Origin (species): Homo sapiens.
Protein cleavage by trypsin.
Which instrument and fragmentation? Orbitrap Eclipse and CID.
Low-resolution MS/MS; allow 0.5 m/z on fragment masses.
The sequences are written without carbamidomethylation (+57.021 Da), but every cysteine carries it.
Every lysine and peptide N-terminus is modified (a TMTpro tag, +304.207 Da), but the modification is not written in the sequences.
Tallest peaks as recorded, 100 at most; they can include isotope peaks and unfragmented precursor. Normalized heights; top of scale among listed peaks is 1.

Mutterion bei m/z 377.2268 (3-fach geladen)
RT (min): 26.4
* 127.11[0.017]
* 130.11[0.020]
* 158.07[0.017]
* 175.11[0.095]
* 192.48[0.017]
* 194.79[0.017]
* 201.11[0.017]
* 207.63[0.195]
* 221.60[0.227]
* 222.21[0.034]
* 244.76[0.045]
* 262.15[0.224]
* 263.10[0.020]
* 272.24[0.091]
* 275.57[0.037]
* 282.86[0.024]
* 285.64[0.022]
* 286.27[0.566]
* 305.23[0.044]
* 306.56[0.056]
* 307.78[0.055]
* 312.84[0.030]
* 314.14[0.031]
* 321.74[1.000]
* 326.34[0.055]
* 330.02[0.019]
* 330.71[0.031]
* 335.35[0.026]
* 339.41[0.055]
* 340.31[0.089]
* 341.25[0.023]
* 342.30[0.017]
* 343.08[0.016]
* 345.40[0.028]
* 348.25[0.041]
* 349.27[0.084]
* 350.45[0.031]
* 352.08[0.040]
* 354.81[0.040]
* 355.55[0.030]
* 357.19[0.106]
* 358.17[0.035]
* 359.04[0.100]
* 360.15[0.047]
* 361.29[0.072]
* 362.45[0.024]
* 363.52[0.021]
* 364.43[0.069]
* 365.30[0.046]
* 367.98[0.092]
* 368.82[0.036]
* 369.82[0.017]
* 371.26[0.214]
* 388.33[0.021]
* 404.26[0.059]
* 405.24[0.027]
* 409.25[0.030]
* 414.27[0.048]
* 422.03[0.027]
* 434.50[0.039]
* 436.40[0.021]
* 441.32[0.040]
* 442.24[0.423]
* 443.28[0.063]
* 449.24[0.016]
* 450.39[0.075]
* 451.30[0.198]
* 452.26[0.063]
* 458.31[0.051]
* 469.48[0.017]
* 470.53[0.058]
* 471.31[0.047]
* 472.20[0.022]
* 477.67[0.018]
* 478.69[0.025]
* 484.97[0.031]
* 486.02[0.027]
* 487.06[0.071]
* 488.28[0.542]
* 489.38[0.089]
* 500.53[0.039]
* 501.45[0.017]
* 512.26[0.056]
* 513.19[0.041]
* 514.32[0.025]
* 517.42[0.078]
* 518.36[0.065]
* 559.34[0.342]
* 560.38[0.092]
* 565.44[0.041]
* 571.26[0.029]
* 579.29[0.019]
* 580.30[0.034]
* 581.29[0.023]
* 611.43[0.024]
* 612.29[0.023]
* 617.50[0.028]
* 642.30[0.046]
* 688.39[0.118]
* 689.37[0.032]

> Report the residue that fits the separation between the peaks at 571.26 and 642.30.
The gap is 71.04, which matches alanine (A), residue mass 71.04.

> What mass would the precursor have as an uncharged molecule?
1128.659 Da, which is the difference m/z − 1.00728 multiplied by 3.

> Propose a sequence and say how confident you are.
1) HEALLSR (0.90)

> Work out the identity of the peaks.
y_1 at 175.11 | y_2 at 262.15 | y_4 at 488.28 | y_5 at 559.34 | y_6 at 688.39 | b_1 at 442.24 | b_1²⁺ at 221.60 | b_2 at 571.26 | b_2²⁺ at 286.27 | b_3 at 642.30 | b_3²⁺ at 321.74 | y_3-H2O at 357.19 | a_1 at 414.27 | p-H2O³⁺ at 371.26 | b_1 iso1 at 443.28 | y_4 iso1 at 489.38 | y_5 iso1 at 560.38 | y_6 iso1 at 689.37

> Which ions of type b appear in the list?
b1, b2 and b3.

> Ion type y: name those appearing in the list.
y1, y2, y4, y5 and y6.